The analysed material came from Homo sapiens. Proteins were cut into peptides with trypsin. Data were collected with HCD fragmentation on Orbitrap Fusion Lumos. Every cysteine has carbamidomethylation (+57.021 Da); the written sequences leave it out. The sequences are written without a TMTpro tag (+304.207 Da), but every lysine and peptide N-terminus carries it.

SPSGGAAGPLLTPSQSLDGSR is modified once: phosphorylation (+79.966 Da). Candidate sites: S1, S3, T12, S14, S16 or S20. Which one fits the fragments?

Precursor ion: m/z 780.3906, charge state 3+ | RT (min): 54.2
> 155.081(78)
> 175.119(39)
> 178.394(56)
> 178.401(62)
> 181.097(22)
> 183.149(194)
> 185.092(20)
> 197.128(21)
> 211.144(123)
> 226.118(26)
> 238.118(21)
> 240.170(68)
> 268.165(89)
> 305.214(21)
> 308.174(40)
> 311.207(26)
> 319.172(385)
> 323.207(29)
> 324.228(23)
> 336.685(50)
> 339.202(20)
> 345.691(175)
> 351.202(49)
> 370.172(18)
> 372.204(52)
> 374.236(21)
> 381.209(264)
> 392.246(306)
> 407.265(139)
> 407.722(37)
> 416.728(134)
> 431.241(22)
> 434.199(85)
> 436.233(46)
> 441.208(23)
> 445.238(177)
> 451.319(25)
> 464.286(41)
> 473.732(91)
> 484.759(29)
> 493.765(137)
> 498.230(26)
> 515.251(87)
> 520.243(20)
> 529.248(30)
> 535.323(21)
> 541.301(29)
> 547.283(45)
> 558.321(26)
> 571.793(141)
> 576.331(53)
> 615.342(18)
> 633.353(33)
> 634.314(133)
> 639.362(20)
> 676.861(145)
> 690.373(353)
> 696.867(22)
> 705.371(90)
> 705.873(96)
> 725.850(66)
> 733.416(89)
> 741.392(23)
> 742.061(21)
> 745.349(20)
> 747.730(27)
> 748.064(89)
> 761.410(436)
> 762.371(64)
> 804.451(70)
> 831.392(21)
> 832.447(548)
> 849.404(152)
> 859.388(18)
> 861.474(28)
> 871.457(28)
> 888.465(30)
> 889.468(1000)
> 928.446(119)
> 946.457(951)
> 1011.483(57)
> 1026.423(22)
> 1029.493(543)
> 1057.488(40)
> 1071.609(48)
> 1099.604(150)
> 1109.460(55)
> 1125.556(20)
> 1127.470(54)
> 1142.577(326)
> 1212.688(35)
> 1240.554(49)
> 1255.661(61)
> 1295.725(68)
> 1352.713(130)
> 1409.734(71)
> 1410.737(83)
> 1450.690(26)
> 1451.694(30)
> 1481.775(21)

Ion(s) y9++ at 473.732, y8 at 849.404 and y9 at 946.457: match for T12, no match for S14. The ions y6 at 634.314, y8 at 849.404 and y9 at 946.457 fit T12 and not S16. It is T12, and not S20, that fits y3 at 319.172, y8 at 849.404 and y9 at 946.457. The modification is on T12: SPSGGAAGPLLT(ph)PSQSLDGSR.

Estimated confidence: confident
What each peak is: 889.468 [b8], 946.457 [y9], 832.447 [b7], 1029.493 [y10-H3PO4], 761.410 [b6], 319.172 [y3], 690.373 [b5], 1142.577 [y11-H3PO4], 392.246 [b1], 183.149 [internal-PL-CO], 849.404 [y8], 1099.604 [b10], 676.861 [y13-H3PO4++], 571.793 [y11-H3PO4++], 634.314 [y6], 1352.713 [y13-H3PO4], 211.144 [internal-PL], 928.446 [y9-H2O], 705.873 [y14-H3PO4++ iso1], 473.732 [y9++], 705.371 [y14-H3PO4++], 733.416 [a6], 268.165 [internal-GPL], 515.251 [y10-H3PO4++], 434.199 [y4], 1410.737 [y14-H3PO4 iso1], 155.081 [internal-GP], 1409.734 [y14-H3PO4], 804.451 [a7], 1295.725 [b12-H3PO4], 725.850 [y13++], 762.371 [y7], 1255.661 [y12-H3PO4], 1109.460 [y10-H2O], 1127.470 [y10], 576.331 [b3], 1240.554 [y11], 1071.609 [a10], 547.283 [y5], 175.119 [y1], 1212.688 [b11], 633.353 [b4], 1451.694 [y13 iso1], 861.474 [a8], 871.457 [b8-H2O], 747.730 [precursor-H3PO4+++], 1450.690 [y13], 226.118 [internal-AGP], 558.321 [b3-H2O], 324.228 [internal-PLL], 441.208 [internal-PSGGAA], 305.214 [tag ion], 831.392 [y8-H2O], 185.092 [internal-PS], 745.349 [y7-NH3], 339.202 [internal-AGPL], 370.172 [internal-PSGGA], 615.342 [b4-H2O]